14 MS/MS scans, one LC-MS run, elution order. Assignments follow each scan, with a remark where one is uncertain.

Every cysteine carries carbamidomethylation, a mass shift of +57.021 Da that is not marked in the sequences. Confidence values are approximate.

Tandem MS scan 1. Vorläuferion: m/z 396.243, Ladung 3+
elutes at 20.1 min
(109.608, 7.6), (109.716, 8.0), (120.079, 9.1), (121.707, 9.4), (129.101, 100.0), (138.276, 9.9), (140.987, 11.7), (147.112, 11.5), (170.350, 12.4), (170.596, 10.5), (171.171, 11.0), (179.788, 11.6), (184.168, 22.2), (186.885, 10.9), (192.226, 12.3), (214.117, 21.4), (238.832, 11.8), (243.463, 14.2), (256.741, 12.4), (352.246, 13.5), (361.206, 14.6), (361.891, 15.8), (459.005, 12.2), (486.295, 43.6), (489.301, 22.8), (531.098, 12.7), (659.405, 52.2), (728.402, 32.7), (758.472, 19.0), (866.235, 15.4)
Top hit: SKGGVVGIKVDK, probability 0.98
Labelled peaks:
| m/z | ion |
|---|---|
| 129.101 | y1-H2O |
| 147.112 | y1 |
| 214.117 | int. GGV |
| 361.206 | y3 |
| 486.295 | y10 2+ |
| 489.301 | y4 |
| 659.405 | y6 |
| 758.472 | y7 |

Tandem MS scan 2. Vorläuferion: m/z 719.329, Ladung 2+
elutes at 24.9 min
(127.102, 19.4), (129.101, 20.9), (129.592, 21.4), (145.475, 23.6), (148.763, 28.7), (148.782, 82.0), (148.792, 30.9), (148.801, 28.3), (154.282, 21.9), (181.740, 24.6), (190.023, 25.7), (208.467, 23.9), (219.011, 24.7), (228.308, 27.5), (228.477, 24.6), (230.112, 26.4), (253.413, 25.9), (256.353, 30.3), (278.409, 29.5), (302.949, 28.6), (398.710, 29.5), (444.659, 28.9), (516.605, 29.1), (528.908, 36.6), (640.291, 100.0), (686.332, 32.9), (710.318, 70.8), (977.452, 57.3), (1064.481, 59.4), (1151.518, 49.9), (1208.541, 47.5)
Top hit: SAAGSSSGFHSWTR, probability 0.90
Labelled peaks:
| m/z | ion |
|---|---|
| 230.112 | b3 |
| 640.291 | y12 2+ |
| 686.332 | y5 |
| 710.318 | precursor-H2O 2+ |
| 977.452 | y8 |
| 1064.481 | y9 |
| 1151.518 | y10 |
| 1208.541 | y11 |

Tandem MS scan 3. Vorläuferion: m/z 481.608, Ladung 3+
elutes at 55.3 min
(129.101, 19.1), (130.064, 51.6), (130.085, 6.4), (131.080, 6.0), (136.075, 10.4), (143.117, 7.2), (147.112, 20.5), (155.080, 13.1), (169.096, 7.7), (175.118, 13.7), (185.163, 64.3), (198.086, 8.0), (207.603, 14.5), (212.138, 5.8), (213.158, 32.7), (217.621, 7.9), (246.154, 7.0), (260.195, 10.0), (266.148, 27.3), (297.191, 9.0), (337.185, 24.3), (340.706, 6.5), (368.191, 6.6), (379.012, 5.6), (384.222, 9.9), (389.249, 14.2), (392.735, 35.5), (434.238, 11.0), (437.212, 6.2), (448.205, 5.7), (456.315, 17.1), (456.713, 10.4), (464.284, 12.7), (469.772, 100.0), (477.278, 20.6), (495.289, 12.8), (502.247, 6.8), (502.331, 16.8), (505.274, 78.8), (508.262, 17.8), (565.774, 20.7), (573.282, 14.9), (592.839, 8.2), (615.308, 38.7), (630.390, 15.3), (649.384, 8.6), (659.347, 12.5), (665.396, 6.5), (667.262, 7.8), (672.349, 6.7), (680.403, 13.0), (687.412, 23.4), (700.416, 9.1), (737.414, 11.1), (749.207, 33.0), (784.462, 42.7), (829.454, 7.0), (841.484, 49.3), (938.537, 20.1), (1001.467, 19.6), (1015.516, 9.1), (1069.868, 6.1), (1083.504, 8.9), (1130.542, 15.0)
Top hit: unidentified

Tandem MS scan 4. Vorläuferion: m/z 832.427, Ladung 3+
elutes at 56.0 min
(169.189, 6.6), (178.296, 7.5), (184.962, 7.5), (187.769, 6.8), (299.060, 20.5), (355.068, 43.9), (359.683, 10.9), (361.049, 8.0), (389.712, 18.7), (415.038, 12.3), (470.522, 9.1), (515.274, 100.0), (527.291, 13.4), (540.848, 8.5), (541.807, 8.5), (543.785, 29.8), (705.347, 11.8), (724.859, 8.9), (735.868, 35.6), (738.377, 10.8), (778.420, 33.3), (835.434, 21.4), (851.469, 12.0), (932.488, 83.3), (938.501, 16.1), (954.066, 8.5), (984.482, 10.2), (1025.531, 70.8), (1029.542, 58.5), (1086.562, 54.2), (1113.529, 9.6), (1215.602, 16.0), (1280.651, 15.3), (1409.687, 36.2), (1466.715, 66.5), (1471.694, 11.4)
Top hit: AADRLPNLSSPSAEGPPGPPSGPAPR, probability 0.90
Labelled peaks:
| m/z | ion |
|---|---|
| 389.712 | y8 2+ |
| 515.274 | y11 2+ |
| 527.291 | b5 |
| 543.785 | y12 2+ |
| 705.347 | b14 2+ |
| 724.859 | b15-H2O 2+ |
| 735.868 | y16 2+ |
| 778.420 | y8 |
| 835.434 | y9 |
| 851.469 | b8 |
| 932.488 | y10 |
| 938.501 | b9 |
| 1025.531 | b10 |
| 1029.542 | y11 |
| 1086.562 | y12 |
| 1215.602 | y13 |
| 1280.651 | b13 |
| 1409.687 | b14 |
| 1466.715 | b15 |

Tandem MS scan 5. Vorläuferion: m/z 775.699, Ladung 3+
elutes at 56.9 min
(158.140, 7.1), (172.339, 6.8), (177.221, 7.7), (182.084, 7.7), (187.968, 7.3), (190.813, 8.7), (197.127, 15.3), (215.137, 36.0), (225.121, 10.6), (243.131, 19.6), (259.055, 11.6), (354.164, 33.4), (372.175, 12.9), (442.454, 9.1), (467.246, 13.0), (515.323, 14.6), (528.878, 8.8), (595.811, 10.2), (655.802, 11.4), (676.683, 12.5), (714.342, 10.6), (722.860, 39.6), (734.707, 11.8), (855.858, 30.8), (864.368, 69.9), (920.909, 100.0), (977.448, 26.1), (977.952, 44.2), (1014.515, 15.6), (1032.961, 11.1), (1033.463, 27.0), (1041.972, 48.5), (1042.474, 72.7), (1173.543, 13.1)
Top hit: EIELLCQEHGQENDDLVQR, probability 0.90
Labelled peaks:
| m/z | ion |
|---|---|
| 215.137 | a2 |
| 225.121 | b2-H2O |
| 243.131 | b2 |
| 354.164 | b3-H2O |
| 372.175 | b3 |
| 467.246 | b4-H2O |
| 515.323 | y4 |
| 655.802 | y11 2+ |
| 855.858 | y14-NH3 2+ |
| 864.368 | y14 2+ |
| 920.909 | y15 2+ |
| 977.448 | y16 2+ |
| 977.952 | y16 2+ isotope |
| 1032.961 | y17-H2O 2+ |
| 1033.463 | y17-NH3 2+ |
| 1041.972 | y17 2+ |
| 1042.474 | y17 2+ isotope |
| 1173.543 | y10 |

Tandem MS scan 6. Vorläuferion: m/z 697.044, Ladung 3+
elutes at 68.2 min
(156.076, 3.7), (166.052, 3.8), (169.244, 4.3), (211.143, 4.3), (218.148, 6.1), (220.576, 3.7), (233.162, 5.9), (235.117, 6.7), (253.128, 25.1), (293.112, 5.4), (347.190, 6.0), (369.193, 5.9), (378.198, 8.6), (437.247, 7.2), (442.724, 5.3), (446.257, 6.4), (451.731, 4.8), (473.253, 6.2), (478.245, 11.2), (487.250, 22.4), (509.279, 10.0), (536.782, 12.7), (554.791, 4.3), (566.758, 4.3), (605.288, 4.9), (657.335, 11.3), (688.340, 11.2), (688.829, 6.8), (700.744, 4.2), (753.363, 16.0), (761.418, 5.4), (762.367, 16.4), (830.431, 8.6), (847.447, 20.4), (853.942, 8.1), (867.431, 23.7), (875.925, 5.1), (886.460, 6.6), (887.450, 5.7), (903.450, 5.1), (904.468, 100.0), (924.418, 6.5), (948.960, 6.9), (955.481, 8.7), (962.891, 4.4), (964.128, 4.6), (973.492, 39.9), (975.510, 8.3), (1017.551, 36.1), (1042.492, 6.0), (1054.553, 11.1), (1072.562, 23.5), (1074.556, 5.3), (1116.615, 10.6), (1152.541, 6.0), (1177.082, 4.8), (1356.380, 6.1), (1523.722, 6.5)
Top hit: ELKESAPFAVIGSNTVVEAK, probability 0.90
Labelled peaks:
| m/z | ion |
|---|---|
| 218.148 | y2 |
| 347.190 | y3 |
| 369.193 | b7-H2O 2+ |
| 378.198 | b7 2+ |
| 442.724 | b8-H2O 2+ |
| 446.257 | y4 |
| 451.731 | b8 2+ |
| 478.245 | b9-H2O 2+ |
| 487.250 | b9 2+ |
| 509.279 | y10 2+ |
| 536.782 | b10 2+ |
| 847.447 | y8 |
| 886.460 | y9-H2O |
| 904.468 | y9 |
| 955.481 | b9-H2O |
| 973.492 | b9 |
| 1017.551 | y10 |
| 1054.553 | b10-H2O |
| 1072.562 | b10 |
| 1116.615 | y11 |

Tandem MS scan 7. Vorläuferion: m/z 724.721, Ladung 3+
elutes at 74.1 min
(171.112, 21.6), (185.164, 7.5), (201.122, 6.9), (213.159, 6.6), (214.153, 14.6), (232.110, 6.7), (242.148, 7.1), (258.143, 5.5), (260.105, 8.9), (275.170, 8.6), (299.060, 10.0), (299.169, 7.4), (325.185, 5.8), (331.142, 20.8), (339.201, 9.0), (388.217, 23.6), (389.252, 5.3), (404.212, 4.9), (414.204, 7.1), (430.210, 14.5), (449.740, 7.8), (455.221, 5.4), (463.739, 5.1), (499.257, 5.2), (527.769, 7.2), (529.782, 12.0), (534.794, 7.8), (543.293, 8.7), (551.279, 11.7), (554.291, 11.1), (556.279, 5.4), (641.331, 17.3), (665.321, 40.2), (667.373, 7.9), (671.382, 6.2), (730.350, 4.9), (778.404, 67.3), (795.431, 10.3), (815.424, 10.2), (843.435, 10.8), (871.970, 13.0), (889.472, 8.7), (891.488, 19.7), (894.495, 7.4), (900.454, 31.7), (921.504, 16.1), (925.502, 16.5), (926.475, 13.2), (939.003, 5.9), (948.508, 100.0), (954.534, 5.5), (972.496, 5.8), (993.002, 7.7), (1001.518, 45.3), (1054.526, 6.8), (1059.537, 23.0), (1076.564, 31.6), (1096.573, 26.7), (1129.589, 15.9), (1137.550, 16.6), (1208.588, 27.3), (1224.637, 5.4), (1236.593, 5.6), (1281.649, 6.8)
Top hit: AVCVLKGDGPVQGIINFEQK, probability 0.99
Labelled peaks:
| m/z | ion |
|---|---|
| 171.112 | b2 |
| 185.164 | int. VL-CO |
| 213.159 | int. VL |
| 232.110 | int. VC-CO |
| 258.143 | y2-NH3 |
| 260.105 | int. VC |
| 275.170 | y2 |
| 299.169 | int. QGI |
| 325.185 | int. PVQ |
| 331.142 | b3 |
| 404.212 | y3 |
| 430.210 | b4 |
| 499.257 | b10 2+ |
| 529.782 | y9-H2O 2+ |
| 543.293 | b5 |
| 551.279 | y4 |
| 641.331 | b13 2+ |
| 665.321 | y5 |
| 671.382 | b6 |
| 778.404 | y6 |
| 815.424 | y15 2+ |
| 843.435 | b8 |
| 871.970 | y16 2+ |
| 891.488 | y7 |
| 900.454 | b9 |
| 921.504 | y17 2+ |
| 948.508 | y8 |
| 993.002 | y18-NH3 2+ |
| 1001.518 | y18 2+ |
| 1059.537 | y9-NH3 |
| 1076.564 | y9 |
| 1096.573 | b11 |
| 1224.637 | b12 |
| 1281.649 | b13 |

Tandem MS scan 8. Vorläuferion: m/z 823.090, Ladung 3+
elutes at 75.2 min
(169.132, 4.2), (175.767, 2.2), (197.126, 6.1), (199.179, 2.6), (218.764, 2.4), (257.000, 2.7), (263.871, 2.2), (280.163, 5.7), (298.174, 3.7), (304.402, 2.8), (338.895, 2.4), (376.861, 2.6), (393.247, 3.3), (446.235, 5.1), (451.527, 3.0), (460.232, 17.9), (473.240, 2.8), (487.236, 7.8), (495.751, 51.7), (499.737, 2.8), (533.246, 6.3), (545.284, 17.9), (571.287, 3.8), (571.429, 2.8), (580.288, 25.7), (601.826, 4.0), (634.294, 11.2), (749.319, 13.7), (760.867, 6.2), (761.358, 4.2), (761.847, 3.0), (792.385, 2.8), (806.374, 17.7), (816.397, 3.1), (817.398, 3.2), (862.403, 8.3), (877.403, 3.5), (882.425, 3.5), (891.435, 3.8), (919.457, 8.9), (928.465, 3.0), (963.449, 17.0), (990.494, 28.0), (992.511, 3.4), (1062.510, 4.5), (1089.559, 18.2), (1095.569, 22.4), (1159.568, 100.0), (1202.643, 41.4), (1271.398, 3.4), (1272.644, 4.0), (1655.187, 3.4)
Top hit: ALAEEPQNSLPDIVIWMLQGDK, probability 0.60
Labelled peaks:
| m/z | ion |
|---|---|
| 280.163 | int. SLP-H2O |
| 298.174 | int. SLP |
| 487.236 | y8-NH3 2+ |
| 495.751 | y8 2+ |
| 545.284 | y9 2+ |
| 601.826 | y10 2+ |
| 817.398 | precursor-NH3 3+ |
| 877.403 | y7 |
| 990.494 | y8 |
| 1089.559 | y9 |
| 1202.643 | y10 |

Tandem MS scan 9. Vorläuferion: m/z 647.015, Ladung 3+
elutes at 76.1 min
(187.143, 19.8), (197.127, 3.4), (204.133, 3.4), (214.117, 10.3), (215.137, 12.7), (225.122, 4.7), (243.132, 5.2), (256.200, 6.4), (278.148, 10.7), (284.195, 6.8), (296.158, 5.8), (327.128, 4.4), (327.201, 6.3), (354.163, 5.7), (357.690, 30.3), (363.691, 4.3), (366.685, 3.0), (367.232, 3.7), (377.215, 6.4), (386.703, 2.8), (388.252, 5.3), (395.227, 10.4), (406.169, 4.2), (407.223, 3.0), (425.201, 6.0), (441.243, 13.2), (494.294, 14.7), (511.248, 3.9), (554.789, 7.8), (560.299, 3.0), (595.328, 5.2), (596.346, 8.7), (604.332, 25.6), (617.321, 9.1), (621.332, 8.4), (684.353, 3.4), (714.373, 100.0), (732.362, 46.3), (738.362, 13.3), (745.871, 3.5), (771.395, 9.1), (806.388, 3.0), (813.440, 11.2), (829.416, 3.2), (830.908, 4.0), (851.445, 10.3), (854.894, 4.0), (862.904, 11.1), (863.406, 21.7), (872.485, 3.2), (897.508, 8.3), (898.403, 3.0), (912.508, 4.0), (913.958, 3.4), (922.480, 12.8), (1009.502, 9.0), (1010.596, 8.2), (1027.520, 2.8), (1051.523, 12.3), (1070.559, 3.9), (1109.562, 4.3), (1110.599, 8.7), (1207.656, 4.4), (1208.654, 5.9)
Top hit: VRLCDLLSHLQRSGER, probability 0.40
Labelled peaks:
| m/z | ion |
|---|---|
| 357.690 | y6-H2O 2+ |
| 366.685 | y6 2+ |
| 595.328 | b10-H2O 2+ |
| 604.332 | b10 2+ |
| 714.373 | y6-H2O |
| 732.362 | y6 |
| 1051.523 | y9-H2O |
| 1207.656 | b10 |
| 1208.654 | b10 isotope |

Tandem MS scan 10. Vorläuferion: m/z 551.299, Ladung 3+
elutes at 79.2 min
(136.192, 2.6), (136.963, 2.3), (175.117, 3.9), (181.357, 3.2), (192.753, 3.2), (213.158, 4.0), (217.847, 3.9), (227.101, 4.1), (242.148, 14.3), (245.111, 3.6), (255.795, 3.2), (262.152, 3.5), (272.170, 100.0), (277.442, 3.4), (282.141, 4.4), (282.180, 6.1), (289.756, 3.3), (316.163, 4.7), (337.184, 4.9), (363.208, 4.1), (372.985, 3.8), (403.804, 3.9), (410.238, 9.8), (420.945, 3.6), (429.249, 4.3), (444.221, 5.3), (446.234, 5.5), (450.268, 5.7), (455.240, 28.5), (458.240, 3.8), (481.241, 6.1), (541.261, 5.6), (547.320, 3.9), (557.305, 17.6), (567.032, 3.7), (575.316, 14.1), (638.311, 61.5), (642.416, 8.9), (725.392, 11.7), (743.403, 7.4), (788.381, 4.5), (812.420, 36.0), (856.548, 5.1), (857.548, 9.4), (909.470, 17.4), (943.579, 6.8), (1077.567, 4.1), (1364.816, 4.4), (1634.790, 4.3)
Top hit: IQFSVPAPPSQLDPR, probability 0.90
Labelled peaks:
| m/z | ion |
|---|---|
| 175.117 | y1 |
| 242.148 | b2 |
| 272.170 | y2 |
| 282.141 | int. PPS |
| 446.234 | y8-H2O 2+ |
| 455.240 | y8 2+ |
| 458.240 | b4-H2O |
| 541.261 | int. PSQLD |
| 547.320 | a5 |
| 557.305 | b5-H2O |
| 575.316 | b5 |
| 638.311 | int. PPSQLD |
| 725.392 | b7-H2O |
| 743.403 | b7 |
| 812.420 | y7 |
| 909.470 | y8 |
| 1077.567 | y10 |

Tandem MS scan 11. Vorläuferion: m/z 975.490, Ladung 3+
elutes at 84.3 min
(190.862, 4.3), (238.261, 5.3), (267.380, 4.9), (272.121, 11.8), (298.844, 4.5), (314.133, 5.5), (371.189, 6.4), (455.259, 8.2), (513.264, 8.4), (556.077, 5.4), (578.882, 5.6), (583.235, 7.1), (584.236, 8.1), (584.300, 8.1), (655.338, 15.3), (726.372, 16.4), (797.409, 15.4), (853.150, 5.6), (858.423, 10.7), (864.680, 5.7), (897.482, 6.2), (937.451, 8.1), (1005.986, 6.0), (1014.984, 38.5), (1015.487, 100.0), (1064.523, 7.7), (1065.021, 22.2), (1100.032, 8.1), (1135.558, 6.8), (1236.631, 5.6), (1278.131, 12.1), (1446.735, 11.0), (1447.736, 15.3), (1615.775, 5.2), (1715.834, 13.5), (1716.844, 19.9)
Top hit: EAAVAAAAAAVPSEPGDPLEAVAFEEKEGK, probability 0.90
Labelled peaks:
| m/z | ion |
|---|---|
| 272.121 | b3 |
| 314.133 | int. PSE |
| 371.189 | b4 |
| 513.264 | b6 |
| 583.235 | int. PSEPGD |
| 584.300 | b7 |
| 655.338 | b8 |
| 726.372 | b9 |
| 797.409 | b10 |
| 858.423 | y16 2+ |
| 937.451 | y8 |
| 1005.986 | y19-H2O 2+ |
| 1014.984 | y19 2+ |
| 1064.523 | y20 2+ |
| 1100.032 | y21 2+ |
| 1135.558 | y22 2+ |
| 1446.735 | y13 |
| 1447.736 | y13 isotope |
| 1715.834 | y16 |
| 1716.844 | y16 isotope |

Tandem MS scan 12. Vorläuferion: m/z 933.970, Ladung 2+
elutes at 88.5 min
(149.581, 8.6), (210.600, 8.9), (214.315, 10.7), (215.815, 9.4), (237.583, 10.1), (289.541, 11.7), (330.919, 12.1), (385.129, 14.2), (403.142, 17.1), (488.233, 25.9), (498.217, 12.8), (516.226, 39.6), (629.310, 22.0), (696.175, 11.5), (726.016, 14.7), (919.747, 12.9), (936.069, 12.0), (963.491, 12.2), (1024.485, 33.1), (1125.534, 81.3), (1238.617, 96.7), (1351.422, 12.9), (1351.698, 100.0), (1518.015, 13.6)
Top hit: EASDIILTDDNFSSIVK, probability 0.90
Labelled peaks:
| m/z | ion |
|---|---|
| 385.129 | b4-H2O |
| 403.142 | b4 |
| 488.233 | a5 |
| 498.217 | b5-H2O |
| 516.226 | b5 |
| 629.310 | b6 |
| 1024.485 | y9 |
| 1125.534 | y10 |
| 1238.617 | y11 |
| 1351.698 | y12 |

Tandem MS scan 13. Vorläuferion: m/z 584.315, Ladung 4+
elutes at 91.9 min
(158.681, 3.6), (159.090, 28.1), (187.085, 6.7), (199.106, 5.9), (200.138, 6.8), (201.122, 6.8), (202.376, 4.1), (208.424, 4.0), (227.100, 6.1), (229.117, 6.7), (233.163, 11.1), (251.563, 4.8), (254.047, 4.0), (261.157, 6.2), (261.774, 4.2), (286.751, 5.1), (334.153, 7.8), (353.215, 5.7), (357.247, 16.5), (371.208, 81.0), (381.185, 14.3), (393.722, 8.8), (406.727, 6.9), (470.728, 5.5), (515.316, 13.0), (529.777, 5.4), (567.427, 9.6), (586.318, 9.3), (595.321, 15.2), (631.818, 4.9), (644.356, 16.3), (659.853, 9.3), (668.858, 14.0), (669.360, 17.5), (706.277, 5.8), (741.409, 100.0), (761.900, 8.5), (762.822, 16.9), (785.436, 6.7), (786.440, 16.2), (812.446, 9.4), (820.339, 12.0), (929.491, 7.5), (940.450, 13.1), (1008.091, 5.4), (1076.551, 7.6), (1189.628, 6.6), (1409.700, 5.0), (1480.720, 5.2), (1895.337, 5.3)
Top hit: ESKKEDLVFIFWAPESAPLK, probability 0.90
Labelled peaks:
| m/z | ion |
|---|---|
| 159.090 | W immonium |
| 199.106 | int. PE-CO |
| 201.122 | int. DL-CO |
| 227.100 | int. PE |
| 229.117 | int. DL |
| 233.163 | int. FI-CO |
| 261.157 | int. FI |
| 334.153 | int. FW |
| 357.247 | y3 |
| 371.208 | y7 2+ |
| 406.727 | y8 2+ |
| 515.316 | y5 |
| 529.777 | b9-H2O 2+ |
| 586.318 | b10-H2O 2+ |
| 595.321 | b10 2+ |
| 644.356 | y6 |
| 659.853 | b11-H2O 2+ |
| 668.858 | b11 2+ |
| 669.360 | b11 2+ isotope |
| 741.409 | y7 |
| 761.900 | b12 2+ |
| 812.446 | y8 |
| 929.491 | b8 |
| 1076.551 | b9 |
| 1189.628 | b10 |

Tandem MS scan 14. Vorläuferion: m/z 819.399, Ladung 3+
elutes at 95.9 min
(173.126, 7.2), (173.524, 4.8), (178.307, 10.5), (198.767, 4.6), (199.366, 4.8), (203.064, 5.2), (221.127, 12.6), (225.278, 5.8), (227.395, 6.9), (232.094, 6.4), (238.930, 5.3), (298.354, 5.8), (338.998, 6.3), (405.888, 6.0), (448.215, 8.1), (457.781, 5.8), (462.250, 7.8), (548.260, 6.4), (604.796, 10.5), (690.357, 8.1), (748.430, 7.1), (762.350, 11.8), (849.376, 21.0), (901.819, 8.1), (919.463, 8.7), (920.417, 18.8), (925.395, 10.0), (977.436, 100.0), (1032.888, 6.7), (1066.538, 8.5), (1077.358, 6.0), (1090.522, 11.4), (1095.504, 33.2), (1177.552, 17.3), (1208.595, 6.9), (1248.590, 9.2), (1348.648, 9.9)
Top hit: TFAQFSQDIGLASLGASDEEIEK, probability 0.90
Labelled peaks:
| m/z | ion |
|---|---|
| 203.064 | int. SD |
| 221.127 | a2 |
| 448.215 | b4 |
| 762.350 | y6 |
| 849.376 | y7 |
| 920.417 | y8 |
| 925.395 | b8 |
| 977.436 | y9 |
| 1090.522 | y10 |
| 1095.504 | b10 |
| 1177.552 | y11 |
| 1208.595 | b11 |
| 1248.590 | y12 |
| 1348.648 | b13-H2O |

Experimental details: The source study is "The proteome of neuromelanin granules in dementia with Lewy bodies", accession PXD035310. Derived from Homo sapiens. Exploratory study of the proteome of neuromelanin granules and the surrounding substantia nigra tissue, isolated by laser microdissection from post-mortem brains of dementia with Lewy bodies cases and healthy controls. Global label-free data-dependent proteomics was validated by targeted parallel reaction monitoring. Digestion enzyme: trypsin. Precursors were fragmented using HCD; instrument: Orbitrap Fusion Lumos.